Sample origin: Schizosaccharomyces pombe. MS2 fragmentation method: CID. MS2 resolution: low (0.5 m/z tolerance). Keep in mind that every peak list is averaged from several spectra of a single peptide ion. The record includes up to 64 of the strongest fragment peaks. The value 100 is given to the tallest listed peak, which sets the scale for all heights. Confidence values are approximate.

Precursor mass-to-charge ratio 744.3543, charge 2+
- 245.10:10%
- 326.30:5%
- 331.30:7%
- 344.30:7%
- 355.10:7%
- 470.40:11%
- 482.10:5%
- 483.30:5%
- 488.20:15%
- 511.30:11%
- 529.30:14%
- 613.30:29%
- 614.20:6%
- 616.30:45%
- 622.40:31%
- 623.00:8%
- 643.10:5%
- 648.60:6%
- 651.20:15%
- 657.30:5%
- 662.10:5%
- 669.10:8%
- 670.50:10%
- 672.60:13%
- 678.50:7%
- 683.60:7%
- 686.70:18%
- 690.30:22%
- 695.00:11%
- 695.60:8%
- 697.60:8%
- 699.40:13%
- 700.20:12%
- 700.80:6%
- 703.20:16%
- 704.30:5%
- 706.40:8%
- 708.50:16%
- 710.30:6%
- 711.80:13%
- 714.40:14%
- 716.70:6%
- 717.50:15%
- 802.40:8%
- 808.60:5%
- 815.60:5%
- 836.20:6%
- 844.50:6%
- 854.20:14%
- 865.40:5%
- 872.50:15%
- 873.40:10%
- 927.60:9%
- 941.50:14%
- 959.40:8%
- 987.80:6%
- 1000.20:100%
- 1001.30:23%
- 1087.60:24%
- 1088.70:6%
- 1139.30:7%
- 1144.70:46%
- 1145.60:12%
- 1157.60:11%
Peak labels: 331.30 -> y3 +PSK, 529.30 -> y5 +PT, 616.30 -> y6 +S, 802.40 -> y7 +W, 1000.20 -> y9 +PT, 1087.60 -> y10 +S, 1144.70 -> y11 +G, 622.40 -> y12^2+ +V, 245.10 -> b2 +DE, 344.30 -> b3 +V, 488.20 -> b5 +GS, 872.50 -> b8 +PTW, 959.40 -> b9 +S, 1157.60 -> b11 +PT, 511.30 -> y5-18, 326.30 -> b3-18, 470.40 -> b5-18, 941.50 -> b9-18, 844.50 -> a8, 873.40 -> b8 isotope, 1001.30 -> y9 isotope, 1088.70 -> y10 isotope, 1145.60 -> y11 isotope
Match: DEVGSPTWSPTPSK
Confidence: 99%
Mods: none
Elemental formula: C65H98N16O24
Taxon: Schizosaccharomyces pombe